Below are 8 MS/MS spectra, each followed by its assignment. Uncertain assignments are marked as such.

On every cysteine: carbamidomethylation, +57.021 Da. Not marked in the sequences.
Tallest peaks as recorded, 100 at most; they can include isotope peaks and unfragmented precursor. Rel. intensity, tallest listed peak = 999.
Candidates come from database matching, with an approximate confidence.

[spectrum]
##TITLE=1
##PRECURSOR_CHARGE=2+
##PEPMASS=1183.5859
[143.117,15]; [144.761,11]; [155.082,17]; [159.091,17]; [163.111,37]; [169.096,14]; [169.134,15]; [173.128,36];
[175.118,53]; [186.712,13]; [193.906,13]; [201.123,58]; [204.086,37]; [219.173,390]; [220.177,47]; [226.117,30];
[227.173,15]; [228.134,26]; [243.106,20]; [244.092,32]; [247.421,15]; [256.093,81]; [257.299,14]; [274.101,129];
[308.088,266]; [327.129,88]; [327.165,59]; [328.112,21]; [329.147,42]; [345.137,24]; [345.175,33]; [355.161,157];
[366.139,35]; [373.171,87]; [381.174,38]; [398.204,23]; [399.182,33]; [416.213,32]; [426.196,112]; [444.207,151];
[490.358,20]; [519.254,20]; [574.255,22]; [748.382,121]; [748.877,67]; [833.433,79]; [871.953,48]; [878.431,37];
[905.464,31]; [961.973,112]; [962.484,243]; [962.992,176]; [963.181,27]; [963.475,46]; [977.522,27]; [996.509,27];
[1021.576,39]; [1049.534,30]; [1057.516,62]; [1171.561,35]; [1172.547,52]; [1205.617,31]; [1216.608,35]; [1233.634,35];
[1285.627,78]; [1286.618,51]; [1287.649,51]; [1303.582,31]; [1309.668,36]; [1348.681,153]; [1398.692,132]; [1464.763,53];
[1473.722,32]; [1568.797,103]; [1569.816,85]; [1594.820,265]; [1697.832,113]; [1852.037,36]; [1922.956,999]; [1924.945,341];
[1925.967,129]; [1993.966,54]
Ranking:
1. GDTVAPGAEGLLNLRPDDFVFY (probable, 90%)
Matched peaks: 1922.96 (y17) | 355.16 (b4-H2O) | 444.21 (b5) | 1398.69 (y11) | 274.10 (b3) | 1697.83 (y14) | 426.20 (b5-H2O) | 961.97 (y17^2) | 1568.80 (y13) | 373.17 (b4) | 256.09 (b3-H2O) | 1285.63 (y10) | 201.12 (int. TV) | 1993.97 (y18) | 1464.76 (b15) | 329.15 (y2) | 173.13 (int. TV-CO) | 1171.56 (y9) | 345.18 (a4) | 416.21 (a5) | 226.12 (int. APG) | 228.13 (int. LN) | 328.11 (int. PDD) | 155.08 (int. PG) | 227.17 (int. LL) | 169.10 (int. AP)

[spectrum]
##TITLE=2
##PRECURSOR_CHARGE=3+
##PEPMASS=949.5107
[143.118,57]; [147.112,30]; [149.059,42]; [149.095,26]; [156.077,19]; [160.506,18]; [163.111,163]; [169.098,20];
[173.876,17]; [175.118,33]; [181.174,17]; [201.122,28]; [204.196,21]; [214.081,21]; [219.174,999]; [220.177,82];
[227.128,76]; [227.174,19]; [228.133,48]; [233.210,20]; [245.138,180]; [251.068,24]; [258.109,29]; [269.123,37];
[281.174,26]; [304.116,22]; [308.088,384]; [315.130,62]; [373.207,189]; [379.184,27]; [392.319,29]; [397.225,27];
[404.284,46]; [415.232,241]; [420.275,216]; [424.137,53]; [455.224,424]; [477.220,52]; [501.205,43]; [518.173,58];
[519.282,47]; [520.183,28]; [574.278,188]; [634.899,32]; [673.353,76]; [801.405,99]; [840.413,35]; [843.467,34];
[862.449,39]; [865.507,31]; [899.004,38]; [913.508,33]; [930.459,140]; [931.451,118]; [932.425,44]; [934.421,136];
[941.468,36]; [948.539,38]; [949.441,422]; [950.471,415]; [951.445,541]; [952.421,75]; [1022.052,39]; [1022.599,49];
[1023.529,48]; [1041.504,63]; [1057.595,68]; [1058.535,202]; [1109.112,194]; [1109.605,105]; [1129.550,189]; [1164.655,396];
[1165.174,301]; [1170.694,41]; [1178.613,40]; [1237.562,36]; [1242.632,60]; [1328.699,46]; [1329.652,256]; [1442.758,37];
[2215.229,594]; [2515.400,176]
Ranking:
1. GSSTWLTAFVLK[Methyl]VLSLAQEQVGGSPEK (probable, 85%)
Matched peaks: 2215.23 (y21) | 951.45 (b9) | 1164.66 (y22^2) | 1329.65 (y13) | 1129.55 (y11) | 373.21 (y3) | 574.28 (y6) | 930.46 (y9) | 801.41 (y8) | 673.35 (y7) | 1057.60 (y20^2) | 1041.50 (y10-NH3) | 315.13 (b4-H2O) | 1242.63 (y12) | 501.21 (b5-H2O) | 899.00 (y17^2) | 1442.76 (y14) | 147.11 (y1) | 214.08 (b3-H2O)

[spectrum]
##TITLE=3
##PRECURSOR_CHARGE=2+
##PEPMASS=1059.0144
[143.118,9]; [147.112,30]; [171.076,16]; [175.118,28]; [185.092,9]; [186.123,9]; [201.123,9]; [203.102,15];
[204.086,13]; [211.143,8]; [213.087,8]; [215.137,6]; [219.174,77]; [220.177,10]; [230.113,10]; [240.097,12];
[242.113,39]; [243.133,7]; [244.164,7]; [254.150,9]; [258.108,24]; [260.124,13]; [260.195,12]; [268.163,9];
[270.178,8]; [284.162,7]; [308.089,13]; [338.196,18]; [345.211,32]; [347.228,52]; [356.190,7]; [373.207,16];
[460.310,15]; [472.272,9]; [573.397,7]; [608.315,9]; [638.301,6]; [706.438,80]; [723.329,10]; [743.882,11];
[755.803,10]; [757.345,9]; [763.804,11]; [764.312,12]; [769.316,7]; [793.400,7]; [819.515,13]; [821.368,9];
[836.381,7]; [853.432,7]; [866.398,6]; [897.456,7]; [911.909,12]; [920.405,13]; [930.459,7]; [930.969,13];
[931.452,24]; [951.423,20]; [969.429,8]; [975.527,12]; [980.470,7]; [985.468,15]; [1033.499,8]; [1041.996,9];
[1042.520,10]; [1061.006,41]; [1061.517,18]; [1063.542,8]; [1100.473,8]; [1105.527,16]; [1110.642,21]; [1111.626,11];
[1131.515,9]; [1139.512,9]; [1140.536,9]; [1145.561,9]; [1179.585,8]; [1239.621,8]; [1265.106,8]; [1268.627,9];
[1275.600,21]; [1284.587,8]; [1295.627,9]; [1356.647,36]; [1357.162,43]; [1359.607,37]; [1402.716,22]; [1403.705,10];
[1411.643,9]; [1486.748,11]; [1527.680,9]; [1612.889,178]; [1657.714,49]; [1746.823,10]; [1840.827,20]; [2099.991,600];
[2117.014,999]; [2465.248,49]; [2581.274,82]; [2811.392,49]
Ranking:
1. QEIECQNQEYSLLLSIK + a sodium ion in place of a proton (+21.982 Da) (site open) (possible, 40%)
Matched peaks: 2117.01 (parent) | 347.23 (y3) | 1657.71 (b13) | 147.11 (y1) | 258.11 (b2) | 460.31 (y4) | 930.97 (y15^2+i) | 260.20 (y2) | 240.10 (b2-H2O) | 1746.82 (y14) | 230.11 (a2) | 930.46 (y15^2) | 573.40 (y5)

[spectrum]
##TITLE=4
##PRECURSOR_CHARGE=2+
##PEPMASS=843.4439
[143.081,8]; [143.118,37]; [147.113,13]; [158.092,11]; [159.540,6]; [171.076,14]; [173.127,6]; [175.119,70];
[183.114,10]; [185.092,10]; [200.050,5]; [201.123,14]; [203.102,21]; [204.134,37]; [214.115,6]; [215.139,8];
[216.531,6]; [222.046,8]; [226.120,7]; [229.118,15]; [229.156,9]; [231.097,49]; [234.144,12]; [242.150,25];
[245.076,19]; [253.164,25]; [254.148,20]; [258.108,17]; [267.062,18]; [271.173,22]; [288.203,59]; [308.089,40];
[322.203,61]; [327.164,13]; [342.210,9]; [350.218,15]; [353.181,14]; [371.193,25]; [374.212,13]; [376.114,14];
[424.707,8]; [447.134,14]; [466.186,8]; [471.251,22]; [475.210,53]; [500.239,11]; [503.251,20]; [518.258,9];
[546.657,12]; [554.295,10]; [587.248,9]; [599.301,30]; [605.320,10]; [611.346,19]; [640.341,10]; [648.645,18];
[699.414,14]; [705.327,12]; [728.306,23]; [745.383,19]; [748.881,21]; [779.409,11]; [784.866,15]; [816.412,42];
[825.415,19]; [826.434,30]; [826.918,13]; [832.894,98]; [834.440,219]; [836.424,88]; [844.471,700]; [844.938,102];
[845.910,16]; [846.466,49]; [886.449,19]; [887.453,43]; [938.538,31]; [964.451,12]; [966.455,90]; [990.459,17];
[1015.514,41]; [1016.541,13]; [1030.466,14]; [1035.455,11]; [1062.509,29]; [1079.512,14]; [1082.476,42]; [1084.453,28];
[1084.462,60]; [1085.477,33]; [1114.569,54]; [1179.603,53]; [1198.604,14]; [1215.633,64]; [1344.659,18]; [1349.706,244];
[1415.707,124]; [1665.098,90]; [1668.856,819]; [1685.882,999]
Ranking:
1. QK[Methyl]AETVQAALEEAQR (probable, 90%)
Matched peaks: 834.44 (parent-H2O^2) | 1415.71 (y13) | 175.12 (y1) | 1215.63 (y11) | 1114.57 (y10) | 887.45 (y8) | 816.41 (y7) | 1015.51 (y9) | 599.30 (y11-H2O^2) | 253.16 (b2-H2O) | 271.17 (b2) | 471.25 (b4) | 503.25 (y4) | 254.15 (b2-NH3) | 745.38 (y6) | 1344.66 (y12) | 1198.60 (y11-NH3) | 374.21 (y3) | 158.09 (y1-NH3) | 779.41 (y14^2) | 554.30 (b5-H2O) | 342.21 (b3)

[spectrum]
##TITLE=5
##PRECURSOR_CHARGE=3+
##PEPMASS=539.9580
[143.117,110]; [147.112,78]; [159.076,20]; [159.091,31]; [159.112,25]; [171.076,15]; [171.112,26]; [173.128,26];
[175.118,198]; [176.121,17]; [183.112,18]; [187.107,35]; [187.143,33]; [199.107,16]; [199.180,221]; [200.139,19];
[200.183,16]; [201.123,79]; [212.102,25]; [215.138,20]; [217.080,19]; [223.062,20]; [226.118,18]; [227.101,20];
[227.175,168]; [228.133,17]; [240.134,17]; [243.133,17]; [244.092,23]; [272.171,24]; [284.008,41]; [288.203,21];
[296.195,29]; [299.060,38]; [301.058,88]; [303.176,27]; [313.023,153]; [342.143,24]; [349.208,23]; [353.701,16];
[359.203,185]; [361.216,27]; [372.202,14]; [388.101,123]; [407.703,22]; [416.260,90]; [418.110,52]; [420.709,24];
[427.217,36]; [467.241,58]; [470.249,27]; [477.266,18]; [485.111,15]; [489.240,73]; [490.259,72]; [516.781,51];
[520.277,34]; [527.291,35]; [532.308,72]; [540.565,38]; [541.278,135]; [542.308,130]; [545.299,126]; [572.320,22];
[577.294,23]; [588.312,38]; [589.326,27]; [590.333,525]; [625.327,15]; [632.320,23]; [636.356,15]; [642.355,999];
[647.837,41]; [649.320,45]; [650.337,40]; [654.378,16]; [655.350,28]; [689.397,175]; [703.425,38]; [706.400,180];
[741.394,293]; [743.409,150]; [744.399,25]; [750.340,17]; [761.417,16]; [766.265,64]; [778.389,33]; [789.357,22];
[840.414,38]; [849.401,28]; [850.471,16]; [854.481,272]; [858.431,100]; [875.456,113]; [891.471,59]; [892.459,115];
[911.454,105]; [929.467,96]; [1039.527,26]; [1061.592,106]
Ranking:
1. GK[Methyl]GFSVVADTPELQR (probable, 85%)
Matched peaks: 642.36 (y5) | 590.33 (b6) | 175.12 (y1) | 689.40 (b7) | 743.41 (y6) | 545.30 (y4) | 875.46 (b9) | 143.12 (int. VA-CO) | 911.45 (y8-H2O) | 858.43 (y7) | 929.47 (y8) | 416.26 (y3) | 840.41 (y7-H2O) | 527.29 (y4-H2O) | 187.11 (int. SV) | 303.18 (y2) | 171.11 (int. VA) | 159.11 (int. SV-CO) | 420.71 (y7-H2O^2) | 572.32 (b6-H2O) | 227.10 (int. PE) | 215.14 (int. EL-CO) | 200.14 (b2) | 217.08 (int. DT) | 183.11 (b2-NH3) | 240.13 (b3-NH3) | 176.12 (y1+i) | 243.13 (int. EL) | 199.11 (int. TP) | 625.33 (y5-NH3) | 372.20 (y6^2)

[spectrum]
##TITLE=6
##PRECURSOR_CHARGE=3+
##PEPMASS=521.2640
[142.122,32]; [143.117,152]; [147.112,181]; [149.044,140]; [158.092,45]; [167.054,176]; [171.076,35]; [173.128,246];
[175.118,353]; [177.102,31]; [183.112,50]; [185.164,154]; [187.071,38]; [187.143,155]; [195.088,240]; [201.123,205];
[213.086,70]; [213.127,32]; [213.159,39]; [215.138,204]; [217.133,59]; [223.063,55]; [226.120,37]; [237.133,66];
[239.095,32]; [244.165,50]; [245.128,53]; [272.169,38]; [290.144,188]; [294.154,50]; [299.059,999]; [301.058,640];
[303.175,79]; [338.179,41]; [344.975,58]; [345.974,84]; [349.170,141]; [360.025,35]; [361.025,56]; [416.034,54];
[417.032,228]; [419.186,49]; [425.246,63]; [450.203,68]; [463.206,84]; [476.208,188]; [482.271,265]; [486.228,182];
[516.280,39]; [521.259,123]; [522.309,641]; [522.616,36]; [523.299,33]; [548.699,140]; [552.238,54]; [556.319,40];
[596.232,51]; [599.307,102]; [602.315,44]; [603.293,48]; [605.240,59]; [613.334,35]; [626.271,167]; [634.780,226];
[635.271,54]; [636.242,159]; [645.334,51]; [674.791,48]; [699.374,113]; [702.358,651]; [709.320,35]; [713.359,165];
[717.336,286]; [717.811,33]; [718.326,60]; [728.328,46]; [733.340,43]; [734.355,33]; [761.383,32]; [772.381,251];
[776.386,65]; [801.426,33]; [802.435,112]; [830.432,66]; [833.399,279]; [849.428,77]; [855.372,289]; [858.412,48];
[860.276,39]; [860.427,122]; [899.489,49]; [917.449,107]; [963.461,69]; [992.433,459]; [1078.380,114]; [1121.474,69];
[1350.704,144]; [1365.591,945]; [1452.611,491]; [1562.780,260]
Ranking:
1. K[Methyl]GPQGYGFNLHSDK (probable, 85%)
Matched peaks: 702.36 (b7) | 482.27 (b5) | 486.23 (y4) | 147.11 (y1) | 713.36 (y6) | 349.17 (y3) | 521.26 (parent^3) | 860.43 (y7) | 917.45 (y8) | 599.31 (y5) | 849.43 (b8) | 963.46 (b9) | 425.25 (b4) | 645.33 (b6) | 183.11 (b2-NH3) | 213.13 (b4^2)

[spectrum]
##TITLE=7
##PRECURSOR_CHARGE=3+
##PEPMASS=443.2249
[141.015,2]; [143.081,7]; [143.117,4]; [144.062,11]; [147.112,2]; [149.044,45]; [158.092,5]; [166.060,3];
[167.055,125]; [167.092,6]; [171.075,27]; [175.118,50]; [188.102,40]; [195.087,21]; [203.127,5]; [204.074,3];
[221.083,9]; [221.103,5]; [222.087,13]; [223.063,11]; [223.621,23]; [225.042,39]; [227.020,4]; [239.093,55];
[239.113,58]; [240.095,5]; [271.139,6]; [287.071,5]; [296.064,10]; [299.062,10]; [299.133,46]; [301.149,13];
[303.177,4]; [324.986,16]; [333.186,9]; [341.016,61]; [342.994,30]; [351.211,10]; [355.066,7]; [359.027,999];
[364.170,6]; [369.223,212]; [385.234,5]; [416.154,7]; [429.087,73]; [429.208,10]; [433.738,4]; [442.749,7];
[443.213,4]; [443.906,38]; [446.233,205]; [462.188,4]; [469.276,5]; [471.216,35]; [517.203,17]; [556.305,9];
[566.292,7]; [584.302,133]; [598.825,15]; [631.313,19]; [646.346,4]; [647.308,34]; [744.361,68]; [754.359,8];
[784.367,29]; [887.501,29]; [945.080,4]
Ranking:
1. KGDP[Oxidation]GLP[Oxidation]GQP[Oxidation]GTR (likely, 70%)
Matched peaks: 446.23 (y4) | 584.30 (b6) | 744.36 (y7) | 175.12 (y1) | 299.13 (int. P[Oxidation]GQ) | 471.22 (b5) | 223.62 (y4^2) | 631.31 (y6) | 301.15 (b3) | 429.21 (y4-NH3) | 333.19 (y3) | 556.31 (a6) | 566.29 (b6-H2O) | 364.17 (y7-NH3^2) | 158.09 (y1-NH3)

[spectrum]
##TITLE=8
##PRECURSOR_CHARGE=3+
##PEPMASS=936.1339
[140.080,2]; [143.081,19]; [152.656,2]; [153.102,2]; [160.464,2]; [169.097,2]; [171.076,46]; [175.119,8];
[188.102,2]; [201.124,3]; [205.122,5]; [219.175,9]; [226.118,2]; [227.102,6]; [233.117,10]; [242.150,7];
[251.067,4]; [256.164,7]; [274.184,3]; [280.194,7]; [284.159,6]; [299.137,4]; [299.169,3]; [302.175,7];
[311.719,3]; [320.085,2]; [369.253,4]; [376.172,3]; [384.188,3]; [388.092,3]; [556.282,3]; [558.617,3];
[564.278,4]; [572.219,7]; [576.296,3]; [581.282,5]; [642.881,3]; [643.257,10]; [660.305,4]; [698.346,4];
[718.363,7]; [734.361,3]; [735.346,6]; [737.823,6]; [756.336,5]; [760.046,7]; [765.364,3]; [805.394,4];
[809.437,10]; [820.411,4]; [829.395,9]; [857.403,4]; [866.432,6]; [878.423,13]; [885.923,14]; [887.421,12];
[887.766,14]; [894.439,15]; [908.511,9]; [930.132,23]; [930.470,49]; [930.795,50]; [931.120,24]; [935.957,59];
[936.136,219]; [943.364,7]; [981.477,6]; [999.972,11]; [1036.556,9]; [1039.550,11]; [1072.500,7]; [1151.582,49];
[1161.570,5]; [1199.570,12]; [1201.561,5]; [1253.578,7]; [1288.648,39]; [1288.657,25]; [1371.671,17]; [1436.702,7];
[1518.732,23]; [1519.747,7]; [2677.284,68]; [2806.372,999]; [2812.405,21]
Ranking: unknown

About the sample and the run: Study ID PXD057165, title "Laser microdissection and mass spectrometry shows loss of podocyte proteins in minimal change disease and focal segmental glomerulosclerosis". Species of origin: Homo sapiens. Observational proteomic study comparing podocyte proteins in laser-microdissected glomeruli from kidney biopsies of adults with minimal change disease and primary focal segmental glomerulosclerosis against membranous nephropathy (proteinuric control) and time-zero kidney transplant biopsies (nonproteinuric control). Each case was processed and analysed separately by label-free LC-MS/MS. Enzymatic digestion was performed using trypsin. Run on Q Exactive.